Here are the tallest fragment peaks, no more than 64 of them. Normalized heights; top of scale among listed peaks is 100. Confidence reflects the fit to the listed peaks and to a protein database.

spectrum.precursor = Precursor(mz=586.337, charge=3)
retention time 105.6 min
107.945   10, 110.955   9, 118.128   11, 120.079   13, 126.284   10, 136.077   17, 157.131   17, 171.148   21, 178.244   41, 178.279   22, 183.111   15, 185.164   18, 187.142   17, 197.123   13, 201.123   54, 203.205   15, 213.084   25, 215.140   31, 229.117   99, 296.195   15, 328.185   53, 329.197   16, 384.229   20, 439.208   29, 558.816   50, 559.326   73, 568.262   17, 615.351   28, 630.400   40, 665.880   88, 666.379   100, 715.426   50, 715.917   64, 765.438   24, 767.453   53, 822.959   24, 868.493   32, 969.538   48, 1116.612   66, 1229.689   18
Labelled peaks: 120.079 immonium F; 187.142 int TI-CO; 201.123 a2; 215.140 int TI; 229.117 b2; 328.185 b3; 384.229 y7(2+); 558.816 y10(2+); 615.351 y11(2+); 630.400 y6; 665.880 y12(2+); 666.379 y12(2+) isotope; 715.426 y13(2+); 767.453 y7; 868.493 y8; 969.538 y9; 1116.612 y10; 1229.689 y11
ID: IDVVTIFTTHATLLGR [high, 99%]
Mods: none | Formula: C80H133N21O23 | Calculated mass: 1755.9883 Da | Matched intensity: 63%

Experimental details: Sample details: organism: Saccharomyces cerevisiae. For digestion, trypsin was used. Peptide fragmentation: HCD.